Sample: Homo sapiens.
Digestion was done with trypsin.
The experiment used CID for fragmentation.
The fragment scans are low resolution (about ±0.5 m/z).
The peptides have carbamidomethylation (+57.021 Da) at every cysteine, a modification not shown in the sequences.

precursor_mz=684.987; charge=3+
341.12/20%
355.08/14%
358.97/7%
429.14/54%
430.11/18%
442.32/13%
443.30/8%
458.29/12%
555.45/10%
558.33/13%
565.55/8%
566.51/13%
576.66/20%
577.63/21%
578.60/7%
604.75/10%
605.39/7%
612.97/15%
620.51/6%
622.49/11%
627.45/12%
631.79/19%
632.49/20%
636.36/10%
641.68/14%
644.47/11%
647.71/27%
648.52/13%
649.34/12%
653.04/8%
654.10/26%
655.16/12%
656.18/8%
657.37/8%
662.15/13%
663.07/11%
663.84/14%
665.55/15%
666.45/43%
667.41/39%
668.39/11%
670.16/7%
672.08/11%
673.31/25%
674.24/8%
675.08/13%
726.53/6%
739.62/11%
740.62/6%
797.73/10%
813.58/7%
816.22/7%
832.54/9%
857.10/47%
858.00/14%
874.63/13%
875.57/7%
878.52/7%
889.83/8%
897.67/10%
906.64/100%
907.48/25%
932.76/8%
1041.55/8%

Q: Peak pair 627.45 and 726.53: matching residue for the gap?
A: Difference 99.08, in line with valine (V) (residue mass 99.07).

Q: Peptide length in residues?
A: It has 18 residues.

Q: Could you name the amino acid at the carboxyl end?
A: Arginine, symbol R.

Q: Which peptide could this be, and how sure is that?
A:
  IQVSM[+15.9949]M[+15.9949]FDGQSAVEVHSR, 99%

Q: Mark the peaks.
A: b3 (341.12); b5-NH3 (558.33); y5 (627.45); y12++ (666.45); y6 (726.53); y14++ (813.58); y15++ (857.10); y16++ (906.64); b9 (1041.55)

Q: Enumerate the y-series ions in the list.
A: y5, y6, y12, y14, y15 and y16.

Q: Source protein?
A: Laminin subunit alpha-4 (LAMA4, Q16363), residues 832 to 849.